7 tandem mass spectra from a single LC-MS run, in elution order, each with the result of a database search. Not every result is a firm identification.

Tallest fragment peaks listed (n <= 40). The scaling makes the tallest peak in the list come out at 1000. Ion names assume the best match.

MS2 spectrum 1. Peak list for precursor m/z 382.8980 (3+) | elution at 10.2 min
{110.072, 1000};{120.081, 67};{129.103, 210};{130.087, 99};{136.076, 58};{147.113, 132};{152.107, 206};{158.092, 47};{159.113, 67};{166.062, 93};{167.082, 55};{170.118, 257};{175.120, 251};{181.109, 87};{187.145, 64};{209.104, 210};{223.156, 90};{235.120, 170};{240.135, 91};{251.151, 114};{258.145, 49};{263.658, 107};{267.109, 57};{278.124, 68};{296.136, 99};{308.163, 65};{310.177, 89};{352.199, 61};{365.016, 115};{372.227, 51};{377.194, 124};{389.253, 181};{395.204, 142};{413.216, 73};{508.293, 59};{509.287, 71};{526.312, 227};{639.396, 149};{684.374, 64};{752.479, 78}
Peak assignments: 175.120: y1 +R, 389.253: y2 +K[+86.0368], 526.312: y3 +H, 263.658: y3²⁺, 639.396: y4 +L, 752.479: y5 +L, 209.104: b2 +HA, 296.136: b3 +S, 395.204: b4 +V, 508.293: b5 +L, 158.092: y1-NH3, 372.227: y2-NH3, 509.287: y3-NH3, 278.124: b3-H2O, 377.194: b4-H2O, 181.109: a2, 223.156: LH-CO internal, 240.135: ASV-H2O internal, 251.151: LH internal, 258.145: ASV internal, 352.199: HK[+86.0368] internal, 110.072: imm H
Proposed peptide: HASVLLHK[+86.0368]R
Probability: 0.90

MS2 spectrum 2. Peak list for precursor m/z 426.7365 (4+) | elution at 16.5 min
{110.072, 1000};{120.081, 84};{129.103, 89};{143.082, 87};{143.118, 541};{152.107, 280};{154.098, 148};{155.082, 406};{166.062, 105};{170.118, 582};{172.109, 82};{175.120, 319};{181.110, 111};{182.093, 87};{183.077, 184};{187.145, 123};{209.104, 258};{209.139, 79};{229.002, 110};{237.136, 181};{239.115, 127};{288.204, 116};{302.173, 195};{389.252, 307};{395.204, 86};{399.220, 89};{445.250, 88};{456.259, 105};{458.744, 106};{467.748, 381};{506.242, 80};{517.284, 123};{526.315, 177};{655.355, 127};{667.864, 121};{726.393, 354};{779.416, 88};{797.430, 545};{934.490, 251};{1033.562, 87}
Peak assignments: none
Proposed peptide: no reliable match

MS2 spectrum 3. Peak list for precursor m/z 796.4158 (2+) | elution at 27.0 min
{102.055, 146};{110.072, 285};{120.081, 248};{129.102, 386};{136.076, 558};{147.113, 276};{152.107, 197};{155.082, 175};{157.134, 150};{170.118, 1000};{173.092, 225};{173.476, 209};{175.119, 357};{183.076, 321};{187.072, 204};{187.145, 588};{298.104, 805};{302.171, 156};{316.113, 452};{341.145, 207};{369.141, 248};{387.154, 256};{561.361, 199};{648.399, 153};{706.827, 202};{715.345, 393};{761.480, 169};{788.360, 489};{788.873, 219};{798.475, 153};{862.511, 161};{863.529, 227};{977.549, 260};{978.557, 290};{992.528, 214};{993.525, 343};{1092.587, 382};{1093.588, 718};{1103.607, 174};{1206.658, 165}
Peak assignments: 147.113: y1 +K, 561.361: y4 +SK[+86.0368]L, 648.399: y5 +S, 761.480: y6 +L, 862.511: y7 +T, 977.549: y8 +D, 1092.587: y9 +D, 316.113: b3 +EAD, 387.154: b4 +A, 129.102: y1-H2O, 183.076: b2-H2O, 298.104: b3-H2O, 369.141: b4-H2O, 102.055: a1, 173.092: a2, 302.171: TLS internal, 978.557: y8 13C
Proposed peptide: EADAIDDTLSSK[+86.0368]LK
Probability: 0.90

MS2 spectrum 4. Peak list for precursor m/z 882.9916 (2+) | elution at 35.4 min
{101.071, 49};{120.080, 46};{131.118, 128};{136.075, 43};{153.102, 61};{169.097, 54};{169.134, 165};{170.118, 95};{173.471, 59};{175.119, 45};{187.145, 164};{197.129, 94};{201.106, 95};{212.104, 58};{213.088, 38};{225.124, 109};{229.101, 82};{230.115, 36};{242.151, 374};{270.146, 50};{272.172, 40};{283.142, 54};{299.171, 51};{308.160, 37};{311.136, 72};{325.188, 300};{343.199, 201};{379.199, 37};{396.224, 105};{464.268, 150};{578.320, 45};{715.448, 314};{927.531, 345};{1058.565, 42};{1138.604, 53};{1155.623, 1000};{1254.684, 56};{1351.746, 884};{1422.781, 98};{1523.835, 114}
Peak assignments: 175.119: y1 +R, 715.448: y5, 927.531: y7 +PD, 464.268: y7²⁺, 1058.565: y8 +M, 1155.623: y9 +P, 578.320: y9²⁺, 1254.684: y10 +V, 1351.746: y11 +P, 1422.781: y12 +A, 1523.835: y13 +T, 242.151: b2 +LQ, 343.199: b3 +T, 1138.604: y9-NH3, 225.124: b2-NH3, 325.188: b3-H2O, 396.224: b4-H2O, 169.097: AP internal, 169.134: PV-CO internal, 197.129: PV internal, 201.106: PM-CO internal, 212.104: QT-H2O internal, 213.088: PD internal, 229.101: PM internal, 230.115: QT internal, 270.146: TAP internal, 101.071: imm Q
Proposed peptide: LQTAPVPMPDLK[+86.0368]NVR
Probability: 0.90

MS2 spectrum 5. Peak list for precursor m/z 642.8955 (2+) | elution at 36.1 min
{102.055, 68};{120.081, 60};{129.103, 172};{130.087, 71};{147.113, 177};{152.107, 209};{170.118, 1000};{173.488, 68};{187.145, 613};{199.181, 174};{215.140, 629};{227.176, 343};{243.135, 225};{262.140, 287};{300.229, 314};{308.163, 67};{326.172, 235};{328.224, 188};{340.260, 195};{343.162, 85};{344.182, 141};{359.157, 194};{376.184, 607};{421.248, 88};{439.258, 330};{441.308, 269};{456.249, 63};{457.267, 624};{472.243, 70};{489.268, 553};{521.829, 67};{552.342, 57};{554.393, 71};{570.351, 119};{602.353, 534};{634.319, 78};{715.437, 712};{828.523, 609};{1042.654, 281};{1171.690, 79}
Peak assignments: 147.113: y1 +K, 262.140: y2 +D, 376.184: y3 +N, 489.268: y4 +L, 602.353: y5 +L, 715.437: y6 +L, 828.523: y7 +L, 1042.654: y8 +K[+86.0368], 521.829: y8²⁺, 1171.690: y9 +E, 243.135: b2 +LE, 457.267: b3 +K[+86.0368], 570.351: b4 +L, 129.103: y1-H2O, 130.087: y1-NH3, 359.157: y3-NH3, 472.243: y4-NH3, 439.258: b3-H2O, 552.342: b4-H2O, 215.140: a2, 199.181: LL-CO internal, 227.176: LL internal, 300.229: K[+86.0368]L-CO internal, 326.172: EK[+86.0368]-H2O internal, 328.224: K[+86.0368]L internal, 340.260: LLL internal, 343.162: LND internal, 344.182: EK[+86.0368] internal, 441.308: K[+86.0368]LL internal, 456.249: LLND internal, 554.393: K[+86.0368]LLL internal, 102.055: imm E
Proposed peptide: LEK[+86.0368]LLLLNDK
Probability: 0.90

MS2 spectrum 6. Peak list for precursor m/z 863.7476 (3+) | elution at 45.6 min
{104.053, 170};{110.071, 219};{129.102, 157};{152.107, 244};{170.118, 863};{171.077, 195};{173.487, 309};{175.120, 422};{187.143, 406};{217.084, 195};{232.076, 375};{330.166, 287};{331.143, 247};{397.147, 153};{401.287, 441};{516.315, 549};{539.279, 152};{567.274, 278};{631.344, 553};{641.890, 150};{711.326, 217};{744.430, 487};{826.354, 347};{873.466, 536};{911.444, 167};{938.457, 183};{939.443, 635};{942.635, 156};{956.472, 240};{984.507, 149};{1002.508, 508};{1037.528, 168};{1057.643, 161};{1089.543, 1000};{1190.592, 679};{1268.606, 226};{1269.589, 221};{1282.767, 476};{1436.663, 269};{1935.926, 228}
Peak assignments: 175.120: y1 +R, 401.287: y3 +IL, 232.076: b2 +AC[+57.0215], 331.143: b3 +V, 567.274: b5 +VH, 711.326: b7 +GS, 826.354: b8 +D, 939.443: b9 +L, 539.279: a5, 911.444: a9, 397.147: HGSD internal, 104.053: imm M, 110.071: imm H
Proposed peptide: AC[+57.0215]VVHGSDLK[+72.0211]DMTSEQ[+0.9840]LDEILR
Probability: 0.35
Alternative assignments: another sequence or form (0.65)

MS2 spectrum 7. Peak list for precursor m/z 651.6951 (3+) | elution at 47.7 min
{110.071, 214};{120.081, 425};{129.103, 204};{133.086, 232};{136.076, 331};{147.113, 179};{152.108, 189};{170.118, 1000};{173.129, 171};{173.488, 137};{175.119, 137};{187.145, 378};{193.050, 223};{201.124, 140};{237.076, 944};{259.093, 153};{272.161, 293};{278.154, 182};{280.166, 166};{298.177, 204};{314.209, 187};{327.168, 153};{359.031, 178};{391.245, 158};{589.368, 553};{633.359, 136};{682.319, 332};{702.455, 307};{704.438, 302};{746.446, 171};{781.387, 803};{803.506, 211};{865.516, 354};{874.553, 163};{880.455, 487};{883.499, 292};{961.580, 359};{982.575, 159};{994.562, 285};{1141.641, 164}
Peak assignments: 147.113: y1 +K, 633.359: y6, 746.446: y7 +I, 883.499: y8 +H, 982.575: y9 +V, 272.161: b2 +GK[+86.0368], 129.103: y1-H2O, 110.071: imm H
Proposed peptide: GK[+86.0368]EEVASALVHILQSTGK
Probability: 0.40
Alternative assignments: another sequence or form (0.60)

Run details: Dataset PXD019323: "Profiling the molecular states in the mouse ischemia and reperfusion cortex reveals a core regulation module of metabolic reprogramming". The biological material was derived from Mus musculus. Digestion of the proteins employed trypsin. These are HCD spectra acquired on Q Exactive Plus.